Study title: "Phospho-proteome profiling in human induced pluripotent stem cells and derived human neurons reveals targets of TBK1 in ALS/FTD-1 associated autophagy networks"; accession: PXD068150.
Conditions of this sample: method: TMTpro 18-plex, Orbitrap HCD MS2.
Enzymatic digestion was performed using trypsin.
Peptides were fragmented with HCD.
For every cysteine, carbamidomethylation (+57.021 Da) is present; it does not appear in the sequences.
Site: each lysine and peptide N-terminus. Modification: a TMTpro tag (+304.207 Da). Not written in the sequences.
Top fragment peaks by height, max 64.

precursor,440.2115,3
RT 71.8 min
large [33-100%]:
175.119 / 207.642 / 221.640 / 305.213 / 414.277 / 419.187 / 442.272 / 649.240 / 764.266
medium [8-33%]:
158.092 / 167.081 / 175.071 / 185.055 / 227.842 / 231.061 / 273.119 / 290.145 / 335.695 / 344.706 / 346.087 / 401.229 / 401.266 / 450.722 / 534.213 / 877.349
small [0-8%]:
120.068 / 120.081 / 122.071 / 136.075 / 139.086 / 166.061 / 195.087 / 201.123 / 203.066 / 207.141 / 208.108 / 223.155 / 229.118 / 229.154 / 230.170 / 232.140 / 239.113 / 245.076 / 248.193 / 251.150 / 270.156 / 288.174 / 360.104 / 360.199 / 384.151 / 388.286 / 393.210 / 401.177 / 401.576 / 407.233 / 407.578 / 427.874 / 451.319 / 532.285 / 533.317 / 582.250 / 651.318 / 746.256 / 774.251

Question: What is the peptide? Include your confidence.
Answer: HLDDDEDR, very high

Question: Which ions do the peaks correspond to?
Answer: y1-NH3 = 158.092, y1 = 175.119, int LD-CO = 201.123, int DD-CO = 203.066, b1++ = 221.640, int LD = 229.118, int DD = 231.061, int DE = 245.076, y2-NH3 = 273.119, y2 = 290.145, intact tag = 305.213, b3++ = 335.695, int DDD = 346.087, int DDE = 360.104, b4++ = 393.210, y3-H2O = 401.177, a1 = 414.277, y3 = 419.187, b1 = 442.272, b5++ = 450.722, y4 = 534.213, y5 = 649.240, y6-H2O = 746.256, y6 = 764.266, y7 = 877.349

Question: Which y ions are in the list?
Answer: y1, y2, y3, y4, y5, y6 and y7.

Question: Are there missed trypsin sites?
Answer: None present.